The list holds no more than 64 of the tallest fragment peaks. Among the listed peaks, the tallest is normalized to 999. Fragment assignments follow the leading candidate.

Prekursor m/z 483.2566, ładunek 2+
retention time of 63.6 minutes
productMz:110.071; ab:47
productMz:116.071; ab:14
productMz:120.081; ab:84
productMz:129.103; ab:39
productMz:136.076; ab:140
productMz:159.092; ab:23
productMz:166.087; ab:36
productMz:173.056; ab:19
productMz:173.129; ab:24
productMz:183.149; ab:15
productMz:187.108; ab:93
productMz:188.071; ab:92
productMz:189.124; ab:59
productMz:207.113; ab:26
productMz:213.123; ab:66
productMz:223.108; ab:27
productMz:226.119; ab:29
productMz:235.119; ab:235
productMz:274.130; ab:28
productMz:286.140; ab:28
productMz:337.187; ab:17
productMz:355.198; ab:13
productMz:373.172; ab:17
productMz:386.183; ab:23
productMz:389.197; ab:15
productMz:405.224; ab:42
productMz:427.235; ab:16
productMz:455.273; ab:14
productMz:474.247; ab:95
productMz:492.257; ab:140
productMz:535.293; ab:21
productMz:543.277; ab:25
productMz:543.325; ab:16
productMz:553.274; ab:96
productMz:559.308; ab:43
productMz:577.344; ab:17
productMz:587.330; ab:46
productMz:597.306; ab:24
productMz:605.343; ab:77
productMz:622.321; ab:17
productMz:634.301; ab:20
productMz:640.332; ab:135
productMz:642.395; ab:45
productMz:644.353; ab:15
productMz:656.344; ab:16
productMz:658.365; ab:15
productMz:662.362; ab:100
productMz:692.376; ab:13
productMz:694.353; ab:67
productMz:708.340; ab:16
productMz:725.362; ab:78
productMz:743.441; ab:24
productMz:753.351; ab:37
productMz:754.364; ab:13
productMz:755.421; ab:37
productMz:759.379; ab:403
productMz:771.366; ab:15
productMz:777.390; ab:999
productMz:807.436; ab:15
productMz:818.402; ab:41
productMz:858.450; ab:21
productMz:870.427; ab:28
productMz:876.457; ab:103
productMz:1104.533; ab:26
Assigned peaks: {"y2 +VA": 189.124, "b2 +HP": 235.119, "b4 +GL": 405.224, "b5 +S": 492.257, "b6 +I": 605.343, "b7 +G": 662.362, "b8 +D": 777.390, "b8++": 389.197, "b9 +V": 876.457, "y3-H2O": 286.140, "y6-H2O": 543.277, "b3-H2O": 274.130, "b6-H2O": 587.330, "b7-H2O": 644.353, "b8-H2O": 759.379, "b9-H2O": 858.450, "a6": 577.344, "int. GD": 173.056, "int. PGLS": 355.198, "int. SIGD": 373.172, "imm(H)": 110.071}
Top hit: HPGLSIGDVA
ID confidence: confident, 99%
Runners-up: -
Modifications: none; Share of listed intensity explained: 59%; Bond coverage: 7 of 9; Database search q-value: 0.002; Precursor neutral mass: 964.499 Da; Residues whose order the peaks leave open: H1-P2, G3-L4

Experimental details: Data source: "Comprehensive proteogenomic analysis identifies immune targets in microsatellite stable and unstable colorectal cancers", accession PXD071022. Material from Homo sapiens was analysed. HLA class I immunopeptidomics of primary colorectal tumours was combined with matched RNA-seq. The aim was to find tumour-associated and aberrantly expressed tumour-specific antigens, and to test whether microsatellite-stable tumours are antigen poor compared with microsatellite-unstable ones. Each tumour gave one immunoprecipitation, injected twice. Sample details: material: primary tumor tissue (colon); clinical group: colorectal adenocarcinoma; extract: HLA class I peptides (W6/32 immunoprecipitation). The peptides went into the measurement without being digested by a protease. Run on Orbitrap Ascend.